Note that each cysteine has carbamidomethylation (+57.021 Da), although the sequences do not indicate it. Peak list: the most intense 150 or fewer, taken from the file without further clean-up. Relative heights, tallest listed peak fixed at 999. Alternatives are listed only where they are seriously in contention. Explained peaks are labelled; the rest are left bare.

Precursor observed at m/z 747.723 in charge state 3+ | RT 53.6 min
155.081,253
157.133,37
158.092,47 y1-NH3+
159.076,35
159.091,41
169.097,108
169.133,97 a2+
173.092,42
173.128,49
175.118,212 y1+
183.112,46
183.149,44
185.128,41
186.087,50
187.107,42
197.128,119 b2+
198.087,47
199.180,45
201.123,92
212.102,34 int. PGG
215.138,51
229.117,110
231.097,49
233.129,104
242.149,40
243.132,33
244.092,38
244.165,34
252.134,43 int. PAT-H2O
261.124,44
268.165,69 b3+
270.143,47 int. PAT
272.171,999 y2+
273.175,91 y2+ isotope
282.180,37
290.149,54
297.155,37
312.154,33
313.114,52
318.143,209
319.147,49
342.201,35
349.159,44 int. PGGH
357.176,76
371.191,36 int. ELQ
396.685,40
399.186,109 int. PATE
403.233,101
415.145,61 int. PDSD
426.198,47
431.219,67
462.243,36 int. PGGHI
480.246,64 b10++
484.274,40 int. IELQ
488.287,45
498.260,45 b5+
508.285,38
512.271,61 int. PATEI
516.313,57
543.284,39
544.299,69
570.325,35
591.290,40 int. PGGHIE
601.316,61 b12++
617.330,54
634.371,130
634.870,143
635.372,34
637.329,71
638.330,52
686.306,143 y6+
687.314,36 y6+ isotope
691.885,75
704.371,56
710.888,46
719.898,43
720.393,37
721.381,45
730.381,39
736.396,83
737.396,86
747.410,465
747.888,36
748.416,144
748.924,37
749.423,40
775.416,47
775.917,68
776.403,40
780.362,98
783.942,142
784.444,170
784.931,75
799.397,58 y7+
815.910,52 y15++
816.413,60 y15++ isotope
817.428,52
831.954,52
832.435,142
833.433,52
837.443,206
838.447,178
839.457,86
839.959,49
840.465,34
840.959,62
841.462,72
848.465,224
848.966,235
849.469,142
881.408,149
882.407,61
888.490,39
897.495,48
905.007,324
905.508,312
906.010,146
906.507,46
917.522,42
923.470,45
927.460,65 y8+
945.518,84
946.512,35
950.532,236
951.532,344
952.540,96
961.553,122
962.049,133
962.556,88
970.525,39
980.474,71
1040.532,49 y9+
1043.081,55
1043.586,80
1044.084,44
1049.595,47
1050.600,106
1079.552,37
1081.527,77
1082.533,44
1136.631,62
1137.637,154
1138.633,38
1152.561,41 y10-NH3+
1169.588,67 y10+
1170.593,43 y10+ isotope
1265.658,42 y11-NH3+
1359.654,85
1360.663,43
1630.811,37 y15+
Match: VPATEIPGGHIELQLPDSDPR
Chance of being right: 99%
Molecular formula: C98H157N27O33
Calculated mass: 2240.1437 Da
Explained intensity: 24%
Cleavages seen: 12 of 20
Source protein: Uncharacterized protein (PHATR_10319, B5Y4R1)
Species: Phaeodactylum tricornutum
Neutral mass: 2240.147 Da
Order taken from the database: V1-P2, T4-E5, P7-H10, P16-D19

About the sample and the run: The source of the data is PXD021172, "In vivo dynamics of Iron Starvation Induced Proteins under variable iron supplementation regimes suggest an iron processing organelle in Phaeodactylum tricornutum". Biological source: Phaeodactylum tricornutum. Experimental condition: material: cells. The digest was prepared with trypsin. Note that the instrument was Q Exactive Plus.